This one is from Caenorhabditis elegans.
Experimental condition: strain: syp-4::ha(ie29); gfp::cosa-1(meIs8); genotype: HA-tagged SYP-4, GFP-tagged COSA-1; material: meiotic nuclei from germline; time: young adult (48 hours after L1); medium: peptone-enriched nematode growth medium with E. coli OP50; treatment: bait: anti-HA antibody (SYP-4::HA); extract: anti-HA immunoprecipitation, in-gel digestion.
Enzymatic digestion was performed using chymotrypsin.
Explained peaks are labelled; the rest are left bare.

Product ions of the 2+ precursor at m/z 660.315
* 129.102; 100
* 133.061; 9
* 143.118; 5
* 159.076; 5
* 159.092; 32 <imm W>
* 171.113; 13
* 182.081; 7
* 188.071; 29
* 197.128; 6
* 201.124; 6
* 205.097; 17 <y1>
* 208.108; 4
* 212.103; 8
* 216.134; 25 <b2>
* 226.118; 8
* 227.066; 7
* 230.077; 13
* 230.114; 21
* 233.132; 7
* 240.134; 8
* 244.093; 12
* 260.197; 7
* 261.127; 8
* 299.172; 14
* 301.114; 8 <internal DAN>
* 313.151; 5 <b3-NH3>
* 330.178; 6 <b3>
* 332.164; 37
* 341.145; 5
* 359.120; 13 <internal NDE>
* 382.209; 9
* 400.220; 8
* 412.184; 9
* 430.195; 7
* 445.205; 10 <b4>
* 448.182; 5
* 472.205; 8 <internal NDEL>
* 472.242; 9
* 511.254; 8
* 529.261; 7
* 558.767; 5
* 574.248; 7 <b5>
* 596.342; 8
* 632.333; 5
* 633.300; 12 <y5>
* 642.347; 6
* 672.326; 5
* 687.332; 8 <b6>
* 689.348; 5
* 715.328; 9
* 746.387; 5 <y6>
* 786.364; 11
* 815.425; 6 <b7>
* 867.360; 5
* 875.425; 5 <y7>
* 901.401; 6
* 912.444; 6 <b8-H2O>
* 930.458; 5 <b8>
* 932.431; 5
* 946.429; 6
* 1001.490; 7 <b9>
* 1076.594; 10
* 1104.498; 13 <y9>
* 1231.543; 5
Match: SKNDELKDANW
How sure: 99%
PTMs: none
Chemical formula: C56H86N16O21
Share of listed intensity explained: 29%
Backbone bonds with an ion: 9 of 10
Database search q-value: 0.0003
Source protein: KRR1 small subunit processome component (krr-1, O16311)